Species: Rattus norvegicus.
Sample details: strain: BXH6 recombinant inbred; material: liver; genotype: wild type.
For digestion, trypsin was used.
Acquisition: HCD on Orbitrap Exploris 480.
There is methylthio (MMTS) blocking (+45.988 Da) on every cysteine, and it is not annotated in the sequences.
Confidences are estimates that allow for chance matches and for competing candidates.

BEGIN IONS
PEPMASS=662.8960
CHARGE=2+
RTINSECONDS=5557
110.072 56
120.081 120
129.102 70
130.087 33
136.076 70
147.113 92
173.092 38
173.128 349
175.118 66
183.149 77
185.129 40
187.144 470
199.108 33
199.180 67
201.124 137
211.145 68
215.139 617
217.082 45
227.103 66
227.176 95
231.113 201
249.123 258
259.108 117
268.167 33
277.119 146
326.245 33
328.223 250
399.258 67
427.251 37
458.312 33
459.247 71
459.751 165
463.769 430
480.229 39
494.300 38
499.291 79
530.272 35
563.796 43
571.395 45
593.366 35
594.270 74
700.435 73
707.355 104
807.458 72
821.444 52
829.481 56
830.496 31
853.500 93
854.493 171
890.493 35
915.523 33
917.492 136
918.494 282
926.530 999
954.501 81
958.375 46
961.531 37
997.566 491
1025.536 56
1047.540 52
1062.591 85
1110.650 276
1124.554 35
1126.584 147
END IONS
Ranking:
* TLIAPEELALVR, probability 99%
Modifications: none; Calculated monoisotopic mass: 1323.7762 Da; Backbone bonds with an ion: 8 of 11; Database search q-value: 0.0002; Species: Rattus norvegicus
Ion assignments: 175.118 y1; 185.129 IA internal; 187.144 a2; 199.108 PE-28 internal; 199.180 LI-28 internal; 215.139 b2; 227.103 PE internal; 227.176 LI internal; 328.223 b3; 399.258 b4; 458.312 y4; 463.769 y8^2+; 499.291 y9^2+; 571.395 y5; 700.435 y6; 829.481 y7; 926.530 y8; 997.566 y9; 1110.650 y10
Probably mixed in: EFEPLLNWM[Oxidation]K/2 at m/z 661.83, with 147.113 y1; 277.119 b2; 480.229 y3; 594.270 y4; 707.355 y5; 917.492 y7